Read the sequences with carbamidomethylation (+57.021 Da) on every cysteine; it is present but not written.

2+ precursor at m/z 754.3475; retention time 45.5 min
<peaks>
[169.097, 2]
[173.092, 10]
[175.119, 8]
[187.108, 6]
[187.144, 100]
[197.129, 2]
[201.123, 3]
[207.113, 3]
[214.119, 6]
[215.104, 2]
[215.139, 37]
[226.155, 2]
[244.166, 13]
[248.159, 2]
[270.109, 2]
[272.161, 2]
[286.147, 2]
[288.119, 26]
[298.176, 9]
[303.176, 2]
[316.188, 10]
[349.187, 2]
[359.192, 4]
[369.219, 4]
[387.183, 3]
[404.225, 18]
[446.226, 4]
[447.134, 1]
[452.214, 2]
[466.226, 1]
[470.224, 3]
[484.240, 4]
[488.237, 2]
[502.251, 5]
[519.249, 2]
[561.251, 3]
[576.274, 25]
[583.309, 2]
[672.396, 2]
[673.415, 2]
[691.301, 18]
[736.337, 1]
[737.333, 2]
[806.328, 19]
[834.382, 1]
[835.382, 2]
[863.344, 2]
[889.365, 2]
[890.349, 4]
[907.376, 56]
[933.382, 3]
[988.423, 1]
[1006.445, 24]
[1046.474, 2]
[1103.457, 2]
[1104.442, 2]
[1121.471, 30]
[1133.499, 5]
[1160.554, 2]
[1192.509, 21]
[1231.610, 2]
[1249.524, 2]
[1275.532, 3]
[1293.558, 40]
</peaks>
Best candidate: TITADVTDDGDTQR (almost certain, 99%)
Modified residues: none; Mass error: +0.4 ppm; Matched intensity: 84%; Source protein: Ketoreductase domain-containing protein (101736202, A0A8R1WN93); Protein positions: 59-72; Cleavage: one end was not made by the enzyme; Residues whose order the peaks leave open: T1-I2
Annotation:
175.119: y(1)+
303.176: y(2)+
404.225: y(3)+
519.249: y(4)+
576.274: y(5)+
691.301: y(6)+
806.328: y(7)+
907.376: y(8)+
1006.445: y(9)+
1121.471: y(10)+
1192.509: y(11)+
1293.558: y(12)+
215.139: b(2)+
316.188: b(3)+
502.251: b(5)+
889.365: y(8)-H2O+
890.349: y(8)-NH3+
1103.457: y(10)-H2O+
1104.442: y(10)-NH3+
197.129: b(2)-H2O+
298.176: b(3)-H2O+
484.240: b(5)-H2O+
583.309: b(6)-H2O+
187.144: a(2)+
173.092: int TA
187.108: int DV-CO
201.123: int VT
215.104: int DV
270.109: int TAD-H2O
288.119: int TAD

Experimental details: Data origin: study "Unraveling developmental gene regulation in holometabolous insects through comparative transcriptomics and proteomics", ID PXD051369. The specimen is from Bombyx mori. Experimental condition: material: whole animal; time: egg, freshly laid (white); stage: egg. Protease: trypsin. Instrument: Orbitrap Exploris 480, HCD.